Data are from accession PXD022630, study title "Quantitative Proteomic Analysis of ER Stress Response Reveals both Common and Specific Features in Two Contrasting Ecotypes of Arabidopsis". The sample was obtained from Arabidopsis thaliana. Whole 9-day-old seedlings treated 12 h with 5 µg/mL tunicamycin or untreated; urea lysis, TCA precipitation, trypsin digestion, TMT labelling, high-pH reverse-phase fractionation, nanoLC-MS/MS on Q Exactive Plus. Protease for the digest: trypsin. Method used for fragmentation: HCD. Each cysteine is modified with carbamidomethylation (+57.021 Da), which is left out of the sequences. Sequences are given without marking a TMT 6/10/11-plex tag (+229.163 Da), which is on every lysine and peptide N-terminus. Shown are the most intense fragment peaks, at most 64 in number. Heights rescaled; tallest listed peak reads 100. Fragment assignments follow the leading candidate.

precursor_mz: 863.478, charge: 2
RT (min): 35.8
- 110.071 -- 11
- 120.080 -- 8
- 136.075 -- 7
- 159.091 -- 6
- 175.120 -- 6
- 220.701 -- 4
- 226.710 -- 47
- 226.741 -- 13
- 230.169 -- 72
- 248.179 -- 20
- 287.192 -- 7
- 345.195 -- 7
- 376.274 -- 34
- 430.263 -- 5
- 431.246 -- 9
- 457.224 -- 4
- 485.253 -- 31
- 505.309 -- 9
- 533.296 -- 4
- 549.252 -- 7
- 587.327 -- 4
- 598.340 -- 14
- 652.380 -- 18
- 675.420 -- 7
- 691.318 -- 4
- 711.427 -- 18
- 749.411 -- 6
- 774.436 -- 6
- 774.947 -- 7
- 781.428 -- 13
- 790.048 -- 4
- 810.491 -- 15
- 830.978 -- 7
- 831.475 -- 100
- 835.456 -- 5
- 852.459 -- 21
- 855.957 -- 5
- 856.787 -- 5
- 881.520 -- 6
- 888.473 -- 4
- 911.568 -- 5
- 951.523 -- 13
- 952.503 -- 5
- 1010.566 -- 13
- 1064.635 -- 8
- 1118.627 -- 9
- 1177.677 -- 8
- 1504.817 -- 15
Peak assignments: 376.27 [y_1 +K] | 505.31 [y_2 +E] | 652.38 [y_3 +F] | 781.43 [y_4 +E] | 852.46 [y_5 +A] | 951.52 [y_6 +V] | 1064.64 [y_7 +L] | 1177.68 [y_8 +L] | 287.19 [b_1 +G] | 549.25 [b_3 +M[+15.9949]D] | 835.46 [y_5-NH3] | 485.25 [b_3-CH4SO] | 598.34 [b_4-CH4SO] | 711.43 [b_5-CH4SO] | 810.49 [b_6-CH4SO] | 881.52 [b_7-CH4SO] | 1010.57 [b_8-CH4SO] | 831.48 [parent-CH4SO++] | 120.08 [immonium F] | 230.17 [tag ion]
Top hit: GM[+15.9949]DLLVAEFEK, probability 99%
Modified residues: oxidation on M2
Molecular formula: C72[13C]8H130N14[15N]2O23S
Theoretical neutral mass: 1724.9425 Da
Matched intensity: 64%
Cleavages seen: 9 of 10
Measured neutral mass: 1724.941 Da
Residues the ladder does not order: M2-D3